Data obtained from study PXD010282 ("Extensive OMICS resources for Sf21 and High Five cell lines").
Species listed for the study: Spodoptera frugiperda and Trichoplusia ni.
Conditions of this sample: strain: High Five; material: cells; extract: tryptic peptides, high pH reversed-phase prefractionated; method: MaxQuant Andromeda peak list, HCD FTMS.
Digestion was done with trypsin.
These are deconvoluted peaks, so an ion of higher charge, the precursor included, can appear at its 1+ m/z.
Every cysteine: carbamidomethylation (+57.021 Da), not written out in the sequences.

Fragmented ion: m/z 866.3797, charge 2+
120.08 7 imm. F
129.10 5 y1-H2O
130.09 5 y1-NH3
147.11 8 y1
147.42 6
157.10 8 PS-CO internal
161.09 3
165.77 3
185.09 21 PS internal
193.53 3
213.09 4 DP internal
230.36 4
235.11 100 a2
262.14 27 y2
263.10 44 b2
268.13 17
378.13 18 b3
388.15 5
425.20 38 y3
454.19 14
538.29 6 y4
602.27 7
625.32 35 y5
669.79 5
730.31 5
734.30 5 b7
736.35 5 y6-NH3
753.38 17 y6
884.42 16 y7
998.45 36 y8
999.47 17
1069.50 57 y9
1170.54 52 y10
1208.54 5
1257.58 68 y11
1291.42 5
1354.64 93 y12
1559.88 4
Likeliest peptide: DFDPSTANMQSLYDK
How sure: 99%
PTMs: none
Calculated mass: 1730.7458 Da
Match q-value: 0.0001
Source protein: Rab GDP dissociation inhibitor (LOC113506161, A0A7E5WXB4)
Position in protein: 159-173
Species: Trichoplusia ni
Precursor neutral mass: 1730.745 Da
Stretches of unproven order: D1-F2